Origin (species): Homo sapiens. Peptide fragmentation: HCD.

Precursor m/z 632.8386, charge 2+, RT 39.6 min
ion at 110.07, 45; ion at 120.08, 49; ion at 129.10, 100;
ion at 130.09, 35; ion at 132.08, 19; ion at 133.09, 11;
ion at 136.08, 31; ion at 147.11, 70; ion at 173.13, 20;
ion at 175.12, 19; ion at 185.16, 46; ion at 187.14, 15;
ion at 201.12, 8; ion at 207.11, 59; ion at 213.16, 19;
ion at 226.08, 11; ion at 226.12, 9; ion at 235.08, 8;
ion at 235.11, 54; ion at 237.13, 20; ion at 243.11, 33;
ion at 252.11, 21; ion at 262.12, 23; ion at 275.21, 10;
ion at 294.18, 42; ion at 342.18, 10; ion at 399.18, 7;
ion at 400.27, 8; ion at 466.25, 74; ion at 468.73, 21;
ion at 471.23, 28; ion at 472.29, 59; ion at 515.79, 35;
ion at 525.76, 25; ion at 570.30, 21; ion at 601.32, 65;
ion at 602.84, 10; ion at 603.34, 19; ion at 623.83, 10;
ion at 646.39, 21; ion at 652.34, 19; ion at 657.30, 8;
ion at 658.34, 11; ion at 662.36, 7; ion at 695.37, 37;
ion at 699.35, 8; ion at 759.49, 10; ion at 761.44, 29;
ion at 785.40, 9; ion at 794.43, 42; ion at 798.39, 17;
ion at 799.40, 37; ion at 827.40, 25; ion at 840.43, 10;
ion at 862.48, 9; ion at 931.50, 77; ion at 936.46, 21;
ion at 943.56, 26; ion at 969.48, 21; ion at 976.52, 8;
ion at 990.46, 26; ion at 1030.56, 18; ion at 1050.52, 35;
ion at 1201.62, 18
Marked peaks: y1-H2O+ at 129.10; y7+ at 931.50; y7++ at 466.25; y1+ at 147.11; a2+ at 207.11; b2+ at 235.11; immonium F at 120.08; immonium H at 110.07; y6+ at 794.43; y5+ at 695.37; y8++ at 515.79; y1-NH3+ at 130.09; immonium Y at 136.08; b4+ at 471.23; b8+ at 990.46; b7+ at 827.40; b5+ at 570.30; internal VH at 237.13; y8+ at 1030.56; prec-H2O++ at 623.83; y2+ at 275.21; b6+ at 699.35
Leading candidate: SFVHVEQYKK
Reliability: 0.99
Molecular formula: C59H89N15O16; Intensity explained: 51%; Bond coverage: 8 of 9; Protein: Cullin-2 (CUL2, Q13617); Residues: 187-196; Protein's organism: Homo sapiens; Observed mass: 1263.663 Da